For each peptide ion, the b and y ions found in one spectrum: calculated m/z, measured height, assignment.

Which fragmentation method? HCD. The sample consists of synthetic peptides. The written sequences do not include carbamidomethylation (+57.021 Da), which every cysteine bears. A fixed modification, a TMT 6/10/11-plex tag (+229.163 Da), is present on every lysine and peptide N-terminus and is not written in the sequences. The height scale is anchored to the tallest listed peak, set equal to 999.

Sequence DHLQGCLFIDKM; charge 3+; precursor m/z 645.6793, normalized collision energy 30
298.174;40(b3^2) 345.197;40(b1) 362.203;350(b4^2) 390.714;250(b5^2) 441.751;30(y5^2) 470.729;999(b6^2)
482.256;340(b2) 507.316;410(y2) 527.271;789(b7^2) 595.340;220(b3) 600.805;320(b8^2) 622.343;739(y3)
657.347;40(b9^2) 714.861;60(b10^2) 723.399;110(b4) 735.427;619(y4) 780.420;60(b5) 882.496;500(y5)
940.451;80(b6) 995.580;140(y6) 1053.535;70(b7) 1155.610;20(y7) 1200.603;40(b8) 1212.632;90(y8)

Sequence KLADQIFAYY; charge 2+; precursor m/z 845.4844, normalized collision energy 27
182.081;10(y1) 345.145;100(y2) 507.821;120(b5^2) 563.250;20(y4) 564.363;290(b6^2) 587.428;20(b1)
637.897;490(b7^2) 673.416;999(b8^2) 754.948;430(b9^2) 886.576;50(b4) 1014.635;30(b5) 1127.719;50(b6)
1274.787;30(b7) 1345.824;40(b8)

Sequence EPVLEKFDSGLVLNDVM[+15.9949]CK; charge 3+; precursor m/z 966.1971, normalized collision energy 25
359.213;400(b1) 376.276;80(y1) 536.306;60(y2) 555.334;30(b3) 562.786;30(y7^2) 577.863;60(b6^2)
612.320;20(y8^2) 651.397;50(b7^2) 668.418;30(b4) 683.342;80(y3) 708.911;999(b8^2) 752.427;60(b9^2)
780.937;60(b10^2) 782.410;190(y4) 797.461;70(b5) 837.479;250(b11^2) 887.014;410(b12^2) 897.437;80(y5)
943.556;310(b13^2) 1000.577;150(b14^2) 1011.480;170(y6) 1050.565;60(y14^2) 1058.091;360(b15^2) 1107.625;110(b16^2)
1124.564;190(y7) 1171.629;30(y16^2) 1181.142;50(b17^2) 1223.633;70(y8) 1261.158;60(b18^2) 1269.689;330(y18^2)
1393.738;20(y10) 1480.770;230(y11) 1595.797;20(y12)

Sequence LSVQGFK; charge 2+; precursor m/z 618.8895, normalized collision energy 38
343.254;999(b1) 376.276;699(y1) 430.286;779(b2) 523.344;190(y2) 529.355;360(b3) 580.366;579(y3)
657.413;290(b4) 708.424;330(y4) 714.435;150(b5) 807.493;150(y5) 861.503;90(b6) 894.525;390(y6)

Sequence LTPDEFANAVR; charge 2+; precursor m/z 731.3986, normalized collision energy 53
175.119;999(y1) 274.187;130(y2) 343.254;859(b1) 345.224;120(y3) 444.302;529(b2) 459.267;50(y4)
530.305;50(y5) 656.382;450(b4) 677.373;80(y6) 785.424;330(b5) 806.416;100(y7) 921.442;10(y8)
932.493;40(b6) 1003.530;10(b7) 1018.495;20(y9)

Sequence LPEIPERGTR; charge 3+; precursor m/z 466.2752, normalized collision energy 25
175.119;30(y1) 245.148;60(y4^2) 333.188;10(y3) 343.254;80(b1) 358.196;40(y6^2) 414.738;999(y7^2)
527.786;140(y9^2) 532.819;10(b7^2) 569.350;539(b3) 611.853;40(b9^2) 682.434;70(b4) 715.385;20(y6)
908.529;20(b6)

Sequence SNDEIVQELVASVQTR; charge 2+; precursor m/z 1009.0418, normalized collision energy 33
175.119;440(y1) 276.167;40(y2) 317.202;290(b1) 404.225;90(y3) 431.245;130(b2) 503.294;100(y4)
546.272;999(b3) 590.326;160(y5) 661.363;250(y6) 675.315;859(b4) 760.431;310(y7) 788.399;649(b5)
873.515;320(y8) 887.467;549(b6) 1002.558;190(y9) 1015.526;260(b7) 1130.616;310(y10) 1144.568;390(b8)
1229.685;380(y11) 1257.652;260(b9) 1342.769;230(y12) 1356.721;160(b10) 1427.758;90(b11) 1471.812;460(y13)
1586.838;80(y14) 1700.881;70(y15)

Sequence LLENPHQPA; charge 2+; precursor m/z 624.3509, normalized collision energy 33
187.108;170(y2) 315.166;20(y3) 343.254;30(b1) 456.338;40(b2) 467.271;440(b6^2) 531.301;999(b7^2)
549.278;20(y5) 579.827;10(b8^2) 585.381;90(b3) 699.424;460(b4) 796.477;40(b5) 933.536;140(b6)
1061.594;40(b7)

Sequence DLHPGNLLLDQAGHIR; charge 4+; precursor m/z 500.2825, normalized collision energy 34
175.119;120(y1) 213.135;70(y3^2) 241.645;80(y4^2) 277.164;70(y5^2) 288.203;110(y2) 298.174;70(b3^2)
341.193;10(y6^2) 345.197;150(b1) 346.700;10(b4^2) 375.211;50(b5^2) 398.707;50(y7^2) 425.262;100(y3)
432.232;559(b6^2) 455.249;50(y8^2) 458.281;280(b2) 468.597;110(y13^3) 482.283;569(y4) 488.774;999(b7^2)
511.791;30(y9^2) 545.316;529(b8^2) 553.320;440(y5) 568.333;50(y10^2) 595.340;549(b3) 601.858;140(b9^2)
653.865;30(y12^2) 659.372;350(b10^2) 681.379;150(y6) 702.391;50(y13^2) 723.401;110(b11^2) 796.406;220(y7)
909.490;120(y8) 1022.574;40(y9)

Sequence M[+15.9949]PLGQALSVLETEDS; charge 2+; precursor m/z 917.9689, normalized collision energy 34
106.050;98(y1) 221.077;216(y2) 350.119;78(y3) 377.206;608(b1) 451.167;235(y4) 474.258;20(b2)
580.210;59(y5) 587.342;451(b3) 644.364;137(b4) 693.294;78(y6) 772.422;764(b5) 843.460;999(b6)
956.544;568(b7) 1043.576;490(b8) 1142.644;451(b9) 1255.728;235(b10) 1384.771;118(b11)

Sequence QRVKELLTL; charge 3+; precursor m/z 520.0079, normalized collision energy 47
132.102;702(y1) 233.150;783(y2) 257.669;324(b2^2) 307.203;54(b3^2) 485.832;162(b4^2) 514.330;837(b2)
550.353;999(b5^2) 600.898;54(y8^2) 606.895;324(b6^2) 613.398;432(b3) 663.437;81(b7^2)

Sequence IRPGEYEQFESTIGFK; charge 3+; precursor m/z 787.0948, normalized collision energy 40
250.181;20(b2^2) 327.218;20(b4^2) 343.254;110(b1) 376.276;599(y1) 391.740;160(b5^2) 473.271;70(b6^2)
499.355;90(b2) 523.344;250(y2) 537.793;410(b7^2) 580.366;999(y3) 601.822;579(b8^2) 675.356;170(b9^2)
693.450;240(y4) 739.878;240(b10^2) 782.472;130(b5) 783.393;40(b11^2) 794.497;90(y5) 881.529;140(y6)
890.459;10(b13^2) 945.536;40(b6) 1010.572;50(y7) 1074.578;190(b7) 1157.640;40(y8) 1202.637;110(b8)
1349.705;20(b9) 1478.748;20(b10)

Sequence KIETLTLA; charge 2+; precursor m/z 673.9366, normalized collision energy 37
203.139;120(y2) 304.187;20(y3) 465.805;999(b4^2) 522.347;889(b5^2) 572.871;829(b6^2) 587.428;120(b1)
629.413;120(b7^2) 700.512;30(b2) 829.555;80(b3) 930.602;90(b4) 1043.687;60(b5) 1144.734;40(b6)